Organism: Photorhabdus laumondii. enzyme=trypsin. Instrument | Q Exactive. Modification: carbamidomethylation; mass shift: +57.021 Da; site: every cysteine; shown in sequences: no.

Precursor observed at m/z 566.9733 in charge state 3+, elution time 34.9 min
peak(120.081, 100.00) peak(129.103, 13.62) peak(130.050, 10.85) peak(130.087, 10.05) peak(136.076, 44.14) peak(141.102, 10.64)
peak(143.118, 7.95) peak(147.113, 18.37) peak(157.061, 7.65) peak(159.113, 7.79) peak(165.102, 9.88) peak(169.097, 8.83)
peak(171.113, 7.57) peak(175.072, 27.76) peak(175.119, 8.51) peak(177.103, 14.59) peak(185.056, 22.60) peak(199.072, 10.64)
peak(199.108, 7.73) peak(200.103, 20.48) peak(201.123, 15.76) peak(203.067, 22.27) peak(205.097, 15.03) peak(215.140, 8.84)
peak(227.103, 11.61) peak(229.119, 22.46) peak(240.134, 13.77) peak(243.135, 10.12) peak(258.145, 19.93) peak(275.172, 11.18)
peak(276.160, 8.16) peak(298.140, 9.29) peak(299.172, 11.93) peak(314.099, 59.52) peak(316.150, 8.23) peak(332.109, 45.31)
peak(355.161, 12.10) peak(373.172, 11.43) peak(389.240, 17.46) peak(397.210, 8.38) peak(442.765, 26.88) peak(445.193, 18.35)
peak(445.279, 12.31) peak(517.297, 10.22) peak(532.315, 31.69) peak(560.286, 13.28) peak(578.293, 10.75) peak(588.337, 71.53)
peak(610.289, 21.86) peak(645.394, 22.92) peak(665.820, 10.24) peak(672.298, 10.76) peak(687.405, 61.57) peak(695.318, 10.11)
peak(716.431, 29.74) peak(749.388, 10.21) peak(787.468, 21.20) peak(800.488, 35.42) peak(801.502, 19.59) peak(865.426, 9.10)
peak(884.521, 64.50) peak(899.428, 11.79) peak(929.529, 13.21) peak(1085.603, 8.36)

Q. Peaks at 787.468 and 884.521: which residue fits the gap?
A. Observed 97.053, residue mass 97.053, matched to proline (P).

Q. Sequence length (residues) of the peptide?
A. The peptide has 17 residues.

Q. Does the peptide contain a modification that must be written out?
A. No, none to report.

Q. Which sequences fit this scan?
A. IDSVAQNSPAALSGLQK
Probability: 99%
Other contenders: none close

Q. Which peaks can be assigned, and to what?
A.
m/z 129.103: y1-H2O
m/z 130.087: y1-NH3
m/z 147.113: y1
m/z 201.123: a2
m/z 229.119: b2
m/z 240.134: internal PAA
m/z 258.145: y2-NH3
m/z 275.172: y2
m/z 298.140: b3-H2O
m/z 299.172: internal VAQ
m/z 316.150: b3
m/z 373.172: internal DSVA
m/z 397.210: b4-H2O
m/z 442.765: y9(2+)
m/z 445.279: y4
m/z 532.315: y5
m/z 645.394: y6
m/z 716.431: y7
m/z 787.468: y8
m/z 884.521: y9
m/z 1085.603: y11